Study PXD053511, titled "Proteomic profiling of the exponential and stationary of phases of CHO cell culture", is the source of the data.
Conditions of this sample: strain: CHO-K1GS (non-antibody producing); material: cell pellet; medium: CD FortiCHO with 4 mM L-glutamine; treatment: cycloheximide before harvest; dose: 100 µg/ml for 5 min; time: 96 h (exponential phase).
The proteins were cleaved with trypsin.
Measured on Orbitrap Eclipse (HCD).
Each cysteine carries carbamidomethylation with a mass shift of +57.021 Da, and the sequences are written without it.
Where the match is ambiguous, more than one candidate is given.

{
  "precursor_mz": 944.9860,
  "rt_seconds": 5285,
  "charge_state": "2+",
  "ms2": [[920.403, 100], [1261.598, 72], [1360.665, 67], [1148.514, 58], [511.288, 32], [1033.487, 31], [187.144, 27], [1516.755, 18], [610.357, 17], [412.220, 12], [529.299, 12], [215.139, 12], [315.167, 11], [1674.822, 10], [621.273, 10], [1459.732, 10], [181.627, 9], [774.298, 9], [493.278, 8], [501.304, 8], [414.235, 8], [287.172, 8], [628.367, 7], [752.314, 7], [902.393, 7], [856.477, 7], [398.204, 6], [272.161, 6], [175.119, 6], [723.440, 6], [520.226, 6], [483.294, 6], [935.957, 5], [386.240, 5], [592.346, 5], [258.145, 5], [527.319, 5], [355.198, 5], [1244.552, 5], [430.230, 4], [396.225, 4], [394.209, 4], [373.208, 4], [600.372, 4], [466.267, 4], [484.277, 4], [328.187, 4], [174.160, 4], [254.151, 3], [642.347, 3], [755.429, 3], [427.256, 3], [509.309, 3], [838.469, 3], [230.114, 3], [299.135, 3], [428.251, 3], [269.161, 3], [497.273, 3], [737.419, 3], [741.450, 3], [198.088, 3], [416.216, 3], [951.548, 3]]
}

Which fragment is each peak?
920.403: y8
1261.598: y11
1360.665: y12
1148.514: y10
511.288: b6-H2O
1033.487: y9
187.144: a2
1516.755: y14
610.357: b7-H2O
412.220: b5-H2O
529.299: b6
215.139: b2
315.167: GTGV internal
1674.822: y16
621.273: y5
1459.732: y13
501.304: a6
628.367: b7
752.314: y6
902.393: y8-H2O
856.477: b9
272.161: b3
723.440: b8-H2O
520.226: y4
258.145: TGV internal
355.198: b4-H2O
430.230: b5
373.208: b4
600.372: a7
328.187: VID internal
254.151: b3-H2O
427.256: VVID internal
838.469: b9-H2O
741.450: b8
951.548: b10-H2O

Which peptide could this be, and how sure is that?
TIGTGVVIDIPAMTEEDK
Confidence: 99%
Could also be: none found

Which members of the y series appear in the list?
y4, y5, y6, y8, y9, y10, y11, y12, y13, y14 and y16.